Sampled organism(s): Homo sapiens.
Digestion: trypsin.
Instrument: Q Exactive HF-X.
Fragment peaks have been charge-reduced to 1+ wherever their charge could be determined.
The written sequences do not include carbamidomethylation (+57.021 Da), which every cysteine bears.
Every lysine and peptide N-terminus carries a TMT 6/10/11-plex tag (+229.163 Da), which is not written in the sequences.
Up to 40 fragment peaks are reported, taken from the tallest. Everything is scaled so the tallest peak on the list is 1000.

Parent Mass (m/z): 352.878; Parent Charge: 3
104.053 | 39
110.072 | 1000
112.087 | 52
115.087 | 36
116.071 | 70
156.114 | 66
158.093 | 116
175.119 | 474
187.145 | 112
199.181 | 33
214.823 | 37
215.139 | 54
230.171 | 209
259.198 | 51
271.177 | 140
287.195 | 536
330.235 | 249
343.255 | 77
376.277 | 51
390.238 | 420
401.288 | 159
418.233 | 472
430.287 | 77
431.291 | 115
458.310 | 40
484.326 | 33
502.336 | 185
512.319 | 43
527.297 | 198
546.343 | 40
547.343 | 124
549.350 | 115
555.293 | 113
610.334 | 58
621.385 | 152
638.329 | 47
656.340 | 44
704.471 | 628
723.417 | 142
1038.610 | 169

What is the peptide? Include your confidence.
GMHTIIR
Confidence: very strong, 98%

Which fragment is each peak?
mz,ion
175.119,y1
401.288,y3
502.336,y4
287.195,b1
418.233,b2
555.293,b3
656.340,b4
158.093,y1-NH3
271.177,y2-NH3
484.326,y4-H2O
621.385,y5-H2O
638.329,b4-H2O
259.198,a1
390.238,a2
527.297,a3
187.145,int TI-CO
215.139,int TI
104.053,immonium M
110.072,immonium H
112.087,immonium R-NH3
230.171,tag ion

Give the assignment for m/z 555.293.
The peak at m/z 555.293 belongs to b3, i.e. the first 3 residues (GMH), charge 1+.

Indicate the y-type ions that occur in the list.
y1, y3 and y4.

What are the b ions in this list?
b1, b2, b3 and b4.